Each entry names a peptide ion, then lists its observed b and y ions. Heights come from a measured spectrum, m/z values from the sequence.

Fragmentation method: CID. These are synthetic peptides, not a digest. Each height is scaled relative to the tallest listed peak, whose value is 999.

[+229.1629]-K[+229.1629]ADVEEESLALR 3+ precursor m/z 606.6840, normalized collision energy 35
175.119 20 y1
280.182 30 y5(2+)
294.218 30 b1(2+)
329.736 30 b2(2+)
359.240 20 y3
387.250 999 b3(2+)
436.784 50 b4(2+)
472.324 20 y4
501.305 190 b5(2+)
559.356 130 y5
565.827 170 b6(2+)
587.428 20 b1
616.312 60 y11(2+)
630.348 200 b7(2+)
673.864 260 b8(2+)
688.399 80 y6
730.406 130 b9(2+)
765.924 260 b10(2+)
773.492 20 b3
817.441 90 y7
822.466 90 b11(2+)
946.484 60 y8
1045.552 330 y9
1160.579 20 y10
1231.616 20 y11

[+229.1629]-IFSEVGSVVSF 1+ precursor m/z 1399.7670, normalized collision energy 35
490.323 50 b2
577.355 60 b3
706.397 290 b4
805.466 340 b5
862.487 210 b6
949.519 400 b7
1048.588 470 b8
1057.520 30 y10
1147.656 999 b9
1234.688 490 b10

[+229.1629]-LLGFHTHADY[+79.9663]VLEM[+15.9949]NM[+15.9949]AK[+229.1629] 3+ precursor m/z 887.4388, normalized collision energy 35
343.254 100 b1
354.699 10 y4(2+)
376.276 300 y1
399.247 10 b5(2+)
428.217 40 y5(2+)
447.313 180 y2
449.771 20 b6(2+)
456.338 80 b2
492.738 10 y6(2+)
513.360 40 b3
518.300 80 b7(2+)
549.280 20 y7(2+)
553.819 120 b8(2+)
594.348 70 y3
598.814 20 y8(2+)
611.333 370 b9(2+)
660.428 100 b4
708.391 230 y4
720.329 40 y9(2+)
732.847 380 b10(2+)
782.382 539 b11(2+)
797.487 120 b5
813.361 80 y11(2+)
838.924 809 b12(2+)
855.427 999 y5
898.535 90 b6
903.445 370 b13(2+)
932.415 50 y13(2+)
976.963 140 b14(2+)
984.469 240 y6
1000.944 30 y14(2+)
1033.984 220 b15(2+)
1035.594 110 b7
1074.478 20 y15(2+)
1097.553 190 y7
1102.989 70 y16(2+)
1106.631 30 b8
1107.502 240 b16(2+)
1143.020 110 b17(2+)
1159.531 60 y17(2+)
1196.622 70 y8
1221.658 50 b9
1439.651 30 y9
1464.687 10 b10
1554.678 40 y10
1563.756 30 b11
1625.715 30 y11
1676.840 30 b12
1805.882 30 b13

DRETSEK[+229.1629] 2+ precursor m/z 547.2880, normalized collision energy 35
272.135 20 b2
376.276 80 y1
401.178 20 b3
489.775 999 y6(2+)
502.226 10 b4
505.318 30 y2
592.350 60 y3
693.398 70 y4
718.300 40 b6
822.441 70 y5

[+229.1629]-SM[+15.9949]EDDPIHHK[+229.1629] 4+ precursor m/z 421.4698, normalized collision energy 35
257.171 42 y2(2+)
287.515 337 y5(3+)
317.202 42 b1
325.700 379 y3(2+)
364.200 158 y7(3+)
376.276 53 y1
382.242 63 y4(2+)
407.214 53 y8(3+)
430.769 631 y5(2+)
436.534 32 b9(3+)
456.226 21 y9(3+)
464.238 252 b2
488.282 999 y6(2+)
513.335 63 y2
545.796 452 y7(2+)
593.280 147 b3
610.317 147 y8(2+)
708.307 63 b4
823.334 32 b5

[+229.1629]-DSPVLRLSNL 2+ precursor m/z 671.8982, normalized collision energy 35
345.197 210 b1
432.229 60 b2
449.271 100 b6(2+)
499.803 310 y9(2+)
505.813 20 b7(2+)
549.329 799 b8(2+)
602.362 20 y5
606.351 999 b9(2+)
628.350 180 b4
715.446 10 y6
741.434 70 b5
911.567 120 y8
998.599 280 y9
1097.652 30 b8

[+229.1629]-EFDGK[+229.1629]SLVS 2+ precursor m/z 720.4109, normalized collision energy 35
359.213 80 b1
506.281 40 b2
518.297 90 b5(2+)
561.813 170 b6(2+)
618.355 749 b7(2+)
621.308 719 b3
667.890 999 b8(2+)
678.330 10 b4
762.492 10 y5
819.514 589 y6
934.541 50 y7
1081.609 100 y8
1122.620 20 b6

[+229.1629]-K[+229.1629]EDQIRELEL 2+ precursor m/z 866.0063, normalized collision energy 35
572.796 83 y9(2+)
587.428 83 b1
614.874 125 b6(2+)
659.372 42 y5
679.396 208 b7(2+)
716.471 125 b2
735.938 333 b8(2+)
800.459 999 b9(2+)
831.498 916 b3
900.515 708 y7
959.556 42 b4
1015.542 125 y8
1144.584 42 y9

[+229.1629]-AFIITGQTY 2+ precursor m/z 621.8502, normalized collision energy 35
283.129 610 y2
468.209 166 y4
561.360 333 b3
569.257 721 y5
674.444 999 b4
682.341 277 y6
775.492 444 b5
832.513 111 b6
960.572 999 b7
1061.619 111 b8

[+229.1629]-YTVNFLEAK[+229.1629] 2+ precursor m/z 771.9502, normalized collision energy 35
376.276 410 y1
393.234 450 b1
447.313 999 y2
494.281 539 b2
575.837 160 y8(2+)
576.355 559 y3
593.350 410 b3
689.440 689 y4
707.393 699 b4
836.508 589 y5
854.461 599 b5
950.551 919 y6
967.545 450 b6
1049.619 390 y7
1096.588 819 b7
1150.667 759 y8
1167.625 280 b8

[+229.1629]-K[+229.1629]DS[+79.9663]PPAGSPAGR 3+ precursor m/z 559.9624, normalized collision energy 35
175.119 10 y1
294.218 30 b1(2+)
303.178 30 y3
351.731 549 b2(2+)
356.690 50 y8(2+)
400.230 30 y4
405.217 509 y9(2+)
435.230 300 b3(2+)
487.262 10 y5
532.283 80 b5(2+)
544.284 90 y6
546.229 40 y11(2+)
587.428 10 b1
596.312 20 b7(2+)
615.321 40 y7
639.828 10 b8(2+)
702.455 20 b2
712.374 130 y8
723.873 40 b10(2+)
752.384 40 b11(2+)
809.426 999 y9
869.453 20 b3
976.425 60 y10

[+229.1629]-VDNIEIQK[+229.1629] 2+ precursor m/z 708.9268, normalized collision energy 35
329.239 210 b1
376.276 310 y1
444.266 999 b2
487.298 60 y6(2+)
504.334 310 y2
558.308 250 b3
617.418 470 y3
671.393 340 b4
746.461 440 y4
800.435 589 b5
859.545 170 y5
913.519 270 b6
973.588 959 y6
1041.578 260 b7
1088.615 480 y7

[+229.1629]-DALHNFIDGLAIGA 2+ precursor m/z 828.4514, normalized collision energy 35
520.790 30 b7(2+)
529.318 20 b3
578.303 60 b8(2+)
606.814 170 b9(2+)
663.356 300 b10(2+)
666.377 20 b4
698.875 999 b11(2+)
729.414 10 y8
755.417 260 b12(2+)
780.420 20 b5
783.927 160 b13(2+)
927.489 20 b6
1040.573 30 b7
1155.600 40 b8
1325.705 20 b10

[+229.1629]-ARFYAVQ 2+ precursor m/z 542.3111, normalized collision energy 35
246.145 60 y2
301.207 20 b1
317.182 80 y3
384.224 90 b4(2+)
419.742 529 b5(2+)
457.308 90 b2
469.276 999 b6(2+)
480.245 40 y4
604.377 70 b3
767.440 40 b4
783.415 40 y6
838.477 210 b5
937.546 320 b6